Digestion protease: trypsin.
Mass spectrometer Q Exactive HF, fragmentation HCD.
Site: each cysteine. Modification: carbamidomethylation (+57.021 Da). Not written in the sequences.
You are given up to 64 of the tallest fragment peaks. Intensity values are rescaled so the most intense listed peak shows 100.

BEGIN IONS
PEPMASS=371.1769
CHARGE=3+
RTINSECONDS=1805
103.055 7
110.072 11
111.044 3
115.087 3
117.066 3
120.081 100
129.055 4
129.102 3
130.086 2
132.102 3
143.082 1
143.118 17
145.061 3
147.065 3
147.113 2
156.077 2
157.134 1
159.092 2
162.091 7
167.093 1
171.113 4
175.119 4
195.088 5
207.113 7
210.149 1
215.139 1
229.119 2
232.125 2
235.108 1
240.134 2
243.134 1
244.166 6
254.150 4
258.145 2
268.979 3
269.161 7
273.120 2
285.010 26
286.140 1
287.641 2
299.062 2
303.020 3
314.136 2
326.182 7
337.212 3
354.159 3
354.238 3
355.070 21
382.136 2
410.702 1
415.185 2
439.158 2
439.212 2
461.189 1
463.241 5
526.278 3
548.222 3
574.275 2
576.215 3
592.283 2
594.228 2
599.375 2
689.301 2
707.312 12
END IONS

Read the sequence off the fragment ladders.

Precursor m/z 371.1769 at 3+ works out to 1110.509 Da neutral mass.

Start at 19.018 (water plus a proton) and follow the y series from the C-terminus:
y1 132.102: +113.084 = L/I
y2 269.161: +137.059 = H
y3 326.182: +57.021 = G
y4 463.241: +137.059 = H
y5 592.283: +129.042 = E
y6 707.312: +115.029 = D
Gap between the last y ion and the whole peptide (MH+): 404.20 = an unresolved gap

Combined: (404.20 Da)DEHGHL. These steps give only the mass of each gap. Any L could be I.

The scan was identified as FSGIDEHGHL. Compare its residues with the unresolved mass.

FSGI weighs 404.206, for the gap of 404.20.
Whole peptide: calculated 1110.509 Da, measured 1110.509.

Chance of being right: 99%
Explained peaks: immonium H at 110.07 | int. SG-CO at 117.07 | immonium F at 120.08 | y1 at 132.10 | int. GI-CO at 143.12 | int. SG at 145.06 | int. HG-CO at 167.09 | int. GI at 171.11 | int. HG at 195.09 | a2 at 207.11 | int. ID at 229.12 | y4 2+ at 232.13 | b2 at 235.11 | int. SGI-H2O at 240.13 | int. SGI at 258.15 | y2 at 269.16 | int. GID at 286.14 | y5-H2O 2+ at 287.64 | y3 at 326.18 | y6 2+ at 354.16 | int. DEH at 382.14 | y7 2+ at 410.70 | int. GIDE at 415.19 | int. DEHG at 439.16 | y8 2+ at 439.21 | int. EHGH at 461.19 | y4 at 463.24 | y5-H2O at 574.28 | y5 at 592.28 | y6-H2O at 689.30 | y6 at 707.31